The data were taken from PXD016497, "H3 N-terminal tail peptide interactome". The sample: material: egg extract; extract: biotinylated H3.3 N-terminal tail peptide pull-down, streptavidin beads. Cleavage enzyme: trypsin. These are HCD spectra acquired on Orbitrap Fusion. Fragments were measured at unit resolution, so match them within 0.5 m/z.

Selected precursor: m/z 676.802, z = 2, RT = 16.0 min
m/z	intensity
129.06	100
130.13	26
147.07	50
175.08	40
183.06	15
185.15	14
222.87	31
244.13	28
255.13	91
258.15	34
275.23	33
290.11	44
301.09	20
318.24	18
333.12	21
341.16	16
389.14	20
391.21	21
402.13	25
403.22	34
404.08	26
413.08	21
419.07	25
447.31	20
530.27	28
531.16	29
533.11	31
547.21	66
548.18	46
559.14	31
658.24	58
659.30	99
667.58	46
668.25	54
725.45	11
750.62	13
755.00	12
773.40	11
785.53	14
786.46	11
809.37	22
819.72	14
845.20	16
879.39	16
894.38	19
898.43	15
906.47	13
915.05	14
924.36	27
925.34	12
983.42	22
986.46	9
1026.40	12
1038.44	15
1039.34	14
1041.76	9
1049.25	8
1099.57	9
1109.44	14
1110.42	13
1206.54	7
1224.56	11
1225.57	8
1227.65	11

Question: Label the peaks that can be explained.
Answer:
y1-H2O 129.06
y1 147.07
prec-H2O²⁺ 667.58
y5 533.11
b2 244.13
y8 924.36
y7 809.37
y3 333.12
y9 1038.44
y10 1109.44
y8 M+1 925.34
y11 1224.56
y11 M+1 1225.57

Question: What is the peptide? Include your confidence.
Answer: QDANDLYEAGEK
Match confidence: 0.99

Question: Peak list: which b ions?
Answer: b2.